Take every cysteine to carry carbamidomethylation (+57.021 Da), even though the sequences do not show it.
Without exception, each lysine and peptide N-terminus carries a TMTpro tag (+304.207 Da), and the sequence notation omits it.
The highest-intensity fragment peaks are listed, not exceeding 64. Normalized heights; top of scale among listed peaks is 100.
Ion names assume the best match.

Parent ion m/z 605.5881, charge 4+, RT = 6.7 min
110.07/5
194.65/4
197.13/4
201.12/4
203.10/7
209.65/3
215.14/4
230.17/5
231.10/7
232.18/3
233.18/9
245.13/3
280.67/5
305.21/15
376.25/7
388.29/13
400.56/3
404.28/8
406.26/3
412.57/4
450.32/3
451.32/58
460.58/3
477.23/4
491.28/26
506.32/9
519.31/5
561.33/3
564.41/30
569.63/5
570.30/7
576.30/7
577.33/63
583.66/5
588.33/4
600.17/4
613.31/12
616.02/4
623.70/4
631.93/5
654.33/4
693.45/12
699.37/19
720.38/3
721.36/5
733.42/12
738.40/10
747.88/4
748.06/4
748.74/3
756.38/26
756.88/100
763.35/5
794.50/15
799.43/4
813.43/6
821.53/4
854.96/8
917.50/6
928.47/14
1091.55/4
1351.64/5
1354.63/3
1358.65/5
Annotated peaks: IT-18 internal 197.13, TE-28 internal 203.10, IT internal 215.14, TE internal 231.10, whole tag 305.21, b1 404.28, y1 451.32, b2 519.31, y2 564.41, b5(2+) 577.33, b3-18 588.33, y3 693.45, b7(2+) 699.37, b4 721.36, b8-18(2+) 747.88, b8(2+) 756.88, y4 794.50, b9(2+) 813.43, b10-18(2+) 854.96, b11(2+) 928.47
Possible peptides:
  VDSDKEDDITELK (99%)
Modifications: only the fixed ones
Molecular formula: C86[13C]21H178N18[15N]6O37
Mass error: -3.2 ppm
Matched intensity: 59%
Protein match: Rap1 GTPase-GDP dissociation stimulator 1 (RAP1GDS1, P52306)
Taxon: Homo sapiens
Order taken from the database: S3-D4, E6-D7

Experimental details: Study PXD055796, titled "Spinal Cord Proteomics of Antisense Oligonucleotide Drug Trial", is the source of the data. organism=Homo sapiens. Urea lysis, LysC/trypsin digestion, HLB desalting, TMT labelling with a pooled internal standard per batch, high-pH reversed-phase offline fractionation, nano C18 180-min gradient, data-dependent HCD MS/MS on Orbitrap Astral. The protease used was trypsin. Tandem mass spectra were obtained on Orbitrap Astral by means of HCD fragmentation.